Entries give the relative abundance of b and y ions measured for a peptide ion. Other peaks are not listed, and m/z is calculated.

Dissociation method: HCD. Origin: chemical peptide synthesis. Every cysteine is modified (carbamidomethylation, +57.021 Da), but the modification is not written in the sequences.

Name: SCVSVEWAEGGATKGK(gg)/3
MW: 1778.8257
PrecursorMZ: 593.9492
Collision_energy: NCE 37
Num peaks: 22
131.081 16 y1++
248.070 93 b2
261.156 32 y1
309.682 9 y5++
318.177 41 y2
338.193 7 y6++
347.138 31 b3
366.704 3 y7++
434.170 13 b4
446.272 60 y3
533.239 6 b5
547.320 51 y4
618.357 42 y5
662.281 18 b6
675.378 54 y6
732.400 100 y7
848.361 5 b7
861.442 45 y8
919.398 6 b8
932.480 32 y9
1118.559 8 y10
1247.601 3 y11

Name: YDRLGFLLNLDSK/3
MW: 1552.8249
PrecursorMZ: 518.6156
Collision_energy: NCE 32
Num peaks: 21
147.113 7 y1
234.145 58 y2
279.098 1 b2
345.195 3 y6++
349.172 34 y3
376.690 4 b6++
401.737 1 y7++
433.232 2 b7++
435.199 8 b3
462.256 28 y4
548.283 5 b4
576.299 95 y5
605.304 22 b5
638.375 5 y11++
689.383 72 y6
695.888 11 y12++
752.373 100 b6
802.467 11 y7
865.457 73 b7
978.541 6 b8
1092.584 3 b9

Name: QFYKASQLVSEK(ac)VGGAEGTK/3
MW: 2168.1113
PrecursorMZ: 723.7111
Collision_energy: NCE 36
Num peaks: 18
147.113 22 y1
248.160 3 y2
305.182 25 y3
434.225 13 y4
439.198 3 b3
444.743 2 y9++
505.262 3 y5
562.283 20 y6
602.314 4 y12++
619.305 100 y7
718.373 48 y8
725.362 5 b6
853.420 3 b7
888.479 18 y9
966.504 3 b8
1017.521 4 y10
1104.553 25 y11
1281.647 7 b11

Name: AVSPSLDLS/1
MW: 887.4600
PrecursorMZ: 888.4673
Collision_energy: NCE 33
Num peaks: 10
171.113 17 b2
219.134 10 y2
258.145 23 b3
442.230 9 b5
447.245 6 y4
555.314 10 b6
631.330 100 y6
670.341 16 b7
718.362 29 y7
783.425 12 b8

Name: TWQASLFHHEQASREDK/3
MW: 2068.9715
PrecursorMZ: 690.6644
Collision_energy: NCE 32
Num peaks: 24
147.113 13 y1
262.140 4 y2
288.134 67 b2
353.180 1 y6++
416.193 11 b3
487.230 4 b4
547.283 4 y4
550.260 16 y9++
618.789 34 y10++
619.291 14 b10++
634.315 11 y5
692.324 19 y11++
705.353 10 y6
748.866 11 y12++
792.382 48 y13++
827.900 100 y14++
833.411 15 y7
891.930 80 y15++
962.454 28 y8
984.969 3 y16++
1099.513 38 y9
1236.572 18 y10
1237.575 8 b10
1383.640 8 y11

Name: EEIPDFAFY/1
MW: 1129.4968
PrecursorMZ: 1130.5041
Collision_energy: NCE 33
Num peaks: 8
259.092 97 b2
329.150 47 y2
372.177 26 b3
584.256 7 b5
731.325 20 b6
759.335 100 y6
802.362 22 b7
872.419 14 y7

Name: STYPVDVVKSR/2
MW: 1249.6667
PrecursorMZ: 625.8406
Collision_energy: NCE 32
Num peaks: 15
175.119 3 y1
189.087 7 b2
262.151 2 y2
352.208 3 y6++
390.246 5 y3
401.743 3 y7++
449.203 1 b4
450.269 70 y8++
489.314 8 y4
531.801 24 y9++
588.383 13 y5
703.410 35 y6
802.478 18 y7
899.531 100 y8
1062.594 13 y9

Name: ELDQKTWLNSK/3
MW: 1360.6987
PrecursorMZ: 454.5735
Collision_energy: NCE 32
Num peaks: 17
147.113 26 y1
231.140 3 y4++
234.145 58 y2
243.134 4 b2
324.179 2 y5++
348.188 87 y3
374.703 2 y6++
438.751 25 y7++
461.272 100 y4
502.780 10 y8++
507.766 2 b8++
560.293 37 y9++
614.314 2 b5
616.835 4 y10++
647.351 56 y5
748.399 65 y6
876.494 19 y7